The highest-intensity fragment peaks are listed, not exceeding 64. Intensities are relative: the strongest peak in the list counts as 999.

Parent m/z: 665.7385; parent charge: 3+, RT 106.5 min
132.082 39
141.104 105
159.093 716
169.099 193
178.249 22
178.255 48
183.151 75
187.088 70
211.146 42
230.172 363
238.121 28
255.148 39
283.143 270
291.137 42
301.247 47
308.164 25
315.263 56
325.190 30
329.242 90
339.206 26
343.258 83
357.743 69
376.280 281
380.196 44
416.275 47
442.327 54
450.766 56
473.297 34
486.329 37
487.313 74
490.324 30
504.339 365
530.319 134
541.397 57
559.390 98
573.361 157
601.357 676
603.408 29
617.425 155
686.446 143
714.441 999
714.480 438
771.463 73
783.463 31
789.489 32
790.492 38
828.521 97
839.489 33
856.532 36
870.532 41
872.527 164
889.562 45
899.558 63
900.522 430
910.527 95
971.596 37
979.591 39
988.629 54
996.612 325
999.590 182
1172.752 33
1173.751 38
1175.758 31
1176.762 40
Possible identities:
1. [TMT6plex]-VSGGALWVPANPLQK[TMT6plex] (99%)
Molecular formula: C87[13C]8H153N21[15N]2O23; Explained intensity: 83%; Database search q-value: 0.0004; Protein: Fumarate reductase/succinate dehydrogenase flavoprotein domain protein (Dhaf_0777, B8FWV5)
Matched peaks:
132.082 39 <none>
141.104 105 <int(PA-CO)>
159.093 716 <W immonium>
169.099 193 <int(PA)>
178.249 22 <none>
178.255 48 <none>
183.151 75 <int(PL-CO)>
187.088 70 <none>
211.146 42 <int(PL)>
230.172 363 <cleaved tag>
238.121 28 <none>
255.148 39 <none>
283.143 270 <int(PAN)>
291.137 42 <none>
301.247 47 <a1>
308.164 25 <none>
315.263 56 <none>
325.190 30 <int(NPL)>
329.242 90 <b1>
339.206 26 <int(PLQ)>
343.258 83 <none>
357.743 69 <y4++>
376.280 281 <y1>
380.196 44 <int(PANP)>
416.275 47 <b2>
442.327 54 <none>
450.766 56 <none>
473.297 34 <b3>
486.329 37 <y2-H2O>
487.313 74 <y2-NH3>
490.324 30 <none>
504.339 365 <y2>
530.319 134 <b4>
541.397 57 <none>
559.390 98 <none>
573.361 157 <a5>
601.357 676 <b5>
603.408 29 <none>
617.425 155 <y3>
686.446 143 <a6>
714.441 999 <b6>
714.480 438 <y4>
771.463 73 <none>
783.463 31 <none>
789.489 32 <none>
790.492 38 <none>
828.521 97 <y5>
839.489 33 <none>
856.532 36 <none>
870.532 41 <none>
872.527 164 <a7>
889.562 45 <none>
899.558 63 <y6>
900.522 430 <b7>
910.527 95 <none>
971.596 37 <a8>
979.591 39 <y7-NH3>
988.629 54 <none>
996.612 325 <y7>
999.590 182 <b8>
1172.752 33 <none>
1173.751 38 <none>
1175.758 31 <none>
1176.762 40 <none>

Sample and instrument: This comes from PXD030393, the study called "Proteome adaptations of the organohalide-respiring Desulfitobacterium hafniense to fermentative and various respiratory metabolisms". Material from Desulfitobacterium hafniense DCB-2 was analysed. Recorded for this sample: strain: DCB-2; material: cells; extract: OFF-Gel peptide fraction; fraction: 12. Digestion of the proteins employed trypsin. These are HCD spectra acquired on Orbitrap Fusion Lumos.